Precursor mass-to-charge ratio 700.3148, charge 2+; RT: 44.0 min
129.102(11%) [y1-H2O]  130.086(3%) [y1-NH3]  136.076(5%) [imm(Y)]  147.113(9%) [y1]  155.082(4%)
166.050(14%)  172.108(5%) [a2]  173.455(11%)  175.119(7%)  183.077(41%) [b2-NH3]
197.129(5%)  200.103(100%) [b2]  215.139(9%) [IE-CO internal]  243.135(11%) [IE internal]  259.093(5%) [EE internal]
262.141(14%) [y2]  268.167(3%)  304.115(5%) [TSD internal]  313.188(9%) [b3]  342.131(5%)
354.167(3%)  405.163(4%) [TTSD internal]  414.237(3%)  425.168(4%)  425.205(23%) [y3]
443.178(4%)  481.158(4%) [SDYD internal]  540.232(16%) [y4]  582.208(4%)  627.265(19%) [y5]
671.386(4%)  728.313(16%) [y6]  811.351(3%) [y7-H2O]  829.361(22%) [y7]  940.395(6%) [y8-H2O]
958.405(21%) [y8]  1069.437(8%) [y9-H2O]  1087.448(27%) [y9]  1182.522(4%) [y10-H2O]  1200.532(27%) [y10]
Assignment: AQIEETTSDYDK
Confidence in the match: very strong, 99%
Alternatives: none close
Modifications: none
Elemental formula: C58H90N14O26
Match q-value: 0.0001
Protein match: Chaperonin GroEL (groL, D5RAT3)
Residues: 349-360
Species: Fusobacterium nucleatum

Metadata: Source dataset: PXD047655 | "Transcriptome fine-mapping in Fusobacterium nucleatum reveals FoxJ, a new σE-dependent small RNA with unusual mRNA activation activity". organism=Fusobacterium nucleatum subsp. nucleatum ATCC 23726. Sample conditions: strain: ATCC 23726; material: cells; genome: NZ_CP028109.1. The digest was prepared with trypsin. MS instrument: Orbitrap Fusion | fragmentation: HCD.